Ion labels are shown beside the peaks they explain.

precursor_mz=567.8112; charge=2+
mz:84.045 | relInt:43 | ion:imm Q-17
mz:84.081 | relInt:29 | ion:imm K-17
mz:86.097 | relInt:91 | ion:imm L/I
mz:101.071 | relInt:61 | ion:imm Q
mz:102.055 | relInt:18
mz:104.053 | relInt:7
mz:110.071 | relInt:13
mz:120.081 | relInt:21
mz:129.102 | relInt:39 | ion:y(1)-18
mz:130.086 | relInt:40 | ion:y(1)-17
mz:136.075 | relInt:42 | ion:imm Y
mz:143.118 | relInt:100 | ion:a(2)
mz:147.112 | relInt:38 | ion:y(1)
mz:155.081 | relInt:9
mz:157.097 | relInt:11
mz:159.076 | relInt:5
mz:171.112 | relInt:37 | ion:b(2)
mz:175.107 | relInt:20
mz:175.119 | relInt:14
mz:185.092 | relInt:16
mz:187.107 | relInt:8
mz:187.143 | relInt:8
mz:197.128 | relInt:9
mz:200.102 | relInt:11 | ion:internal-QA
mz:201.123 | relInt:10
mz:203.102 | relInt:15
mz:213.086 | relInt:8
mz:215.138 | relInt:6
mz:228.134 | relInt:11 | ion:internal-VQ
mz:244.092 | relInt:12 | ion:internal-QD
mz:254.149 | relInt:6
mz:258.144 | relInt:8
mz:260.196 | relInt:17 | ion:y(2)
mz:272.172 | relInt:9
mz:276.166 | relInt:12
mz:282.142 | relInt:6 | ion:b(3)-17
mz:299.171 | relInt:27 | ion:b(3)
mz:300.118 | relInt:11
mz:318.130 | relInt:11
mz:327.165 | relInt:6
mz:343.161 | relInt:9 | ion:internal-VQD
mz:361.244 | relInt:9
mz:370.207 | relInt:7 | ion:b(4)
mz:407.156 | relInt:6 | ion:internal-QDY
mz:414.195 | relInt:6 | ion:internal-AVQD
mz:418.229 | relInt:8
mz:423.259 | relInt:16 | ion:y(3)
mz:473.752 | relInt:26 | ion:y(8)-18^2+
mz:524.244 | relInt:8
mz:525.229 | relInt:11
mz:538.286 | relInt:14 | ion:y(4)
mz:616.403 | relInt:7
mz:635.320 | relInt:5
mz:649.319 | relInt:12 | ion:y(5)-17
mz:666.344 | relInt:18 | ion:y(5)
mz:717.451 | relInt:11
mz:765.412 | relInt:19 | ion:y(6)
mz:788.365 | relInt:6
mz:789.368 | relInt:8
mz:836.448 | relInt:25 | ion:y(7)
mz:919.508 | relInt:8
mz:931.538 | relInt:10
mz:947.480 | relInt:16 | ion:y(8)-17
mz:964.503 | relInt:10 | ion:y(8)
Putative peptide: AVQAVQDYLK (0.99)
Molecular formula: C51H83N13O16
Explained intensity: 69%
Bond coverage: 8 of 9
Protein match: Uncharacterized protein (PTTT1_LOCUS16408, A0A8J9X2U7)
Position in protein: 85-94
Observed mass: 1133.608 Da

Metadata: Sample: Phaeodactylum tricornutum. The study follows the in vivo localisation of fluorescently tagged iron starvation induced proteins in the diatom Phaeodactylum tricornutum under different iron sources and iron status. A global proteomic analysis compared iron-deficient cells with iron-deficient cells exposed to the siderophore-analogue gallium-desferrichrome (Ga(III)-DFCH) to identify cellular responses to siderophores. Conditions of this sample: material: cells. Digestion: trypsin. These spectra were measured on Q Exactive Plus.